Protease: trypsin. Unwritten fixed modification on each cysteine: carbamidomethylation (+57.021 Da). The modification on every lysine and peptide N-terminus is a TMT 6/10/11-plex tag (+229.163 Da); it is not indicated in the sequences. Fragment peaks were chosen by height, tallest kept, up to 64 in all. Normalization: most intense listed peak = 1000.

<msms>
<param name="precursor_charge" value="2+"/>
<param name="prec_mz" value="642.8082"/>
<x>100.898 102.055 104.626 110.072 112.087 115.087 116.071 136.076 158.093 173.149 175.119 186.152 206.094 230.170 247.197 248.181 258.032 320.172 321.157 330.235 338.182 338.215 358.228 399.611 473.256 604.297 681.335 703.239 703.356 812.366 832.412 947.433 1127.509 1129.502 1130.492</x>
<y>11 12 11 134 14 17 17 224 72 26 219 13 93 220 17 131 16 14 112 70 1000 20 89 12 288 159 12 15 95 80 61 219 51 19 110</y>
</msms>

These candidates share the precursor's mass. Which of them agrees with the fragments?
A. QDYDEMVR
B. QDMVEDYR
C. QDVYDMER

Best fit: B

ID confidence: almost certain, 99%
Explained peaks:
  175.119 y(1)
  338.182 y(2)
  812.366 y(6)
  358.228 b(1)
  473.256 b(2)
  604.297 b(3)
  832.412 b(5)
  947.433 b(6)
  158.093 y(1)-17
  320.172 y(2)-18
  321.157 y(2)-17
  330.235 a(1)
  102.055 E immonium
  112.087 R-17 immonium
  136.076 Y immonium
  230.170 cleaved tag